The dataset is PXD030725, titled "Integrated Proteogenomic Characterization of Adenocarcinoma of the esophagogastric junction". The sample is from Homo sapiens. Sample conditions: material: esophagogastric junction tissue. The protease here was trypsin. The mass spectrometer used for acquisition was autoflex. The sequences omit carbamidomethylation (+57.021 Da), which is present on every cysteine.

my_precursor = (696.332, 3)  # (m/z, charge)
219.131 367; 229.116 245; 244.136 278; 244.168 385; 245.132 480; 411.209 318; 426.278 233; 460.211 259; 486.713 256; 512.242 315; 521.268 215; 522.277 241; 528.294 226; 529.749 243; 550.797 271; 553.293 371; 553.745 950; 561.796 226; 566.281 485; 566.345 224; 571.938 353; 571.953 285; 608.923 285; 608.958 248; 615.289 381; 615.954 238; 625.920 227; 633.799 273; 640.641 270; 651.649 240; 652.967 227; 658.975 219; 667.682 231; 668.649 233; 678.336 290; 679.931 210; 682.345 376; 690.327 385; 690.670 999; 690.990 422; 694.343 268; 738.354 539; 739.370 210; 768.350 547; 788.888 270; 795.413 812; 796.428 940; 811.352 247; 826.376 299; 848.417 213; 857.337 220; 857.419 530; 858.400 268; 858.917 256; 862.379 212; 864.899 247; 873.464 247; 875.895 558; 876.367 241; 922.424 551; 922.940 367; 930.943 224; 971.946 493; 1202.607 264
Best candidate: LMEHTEIDHWLEFSATK, probability 99%
Modifications: none | Chemical formula: C94H139N23O29S | Backbone bonds with an ion: 8 of 16 | Organism: Homo sapiens | Neutral mass: 2085.974 Da | Order taken from the database: L1-M2, E6-H9, F13-K17
Fragment matches: 690.670 prec-NH3+++, 553.745 b_9++, 795.413 y_7, 875.895 b_14-H2O++, 738.354 y_12++, 857.419 y_14++, 245.132 b_2, 690.327 prec-H2O+++, 682.345 y_6, 553.293 y_5, 788.888 y_13++, 848.417 y_14-H2O++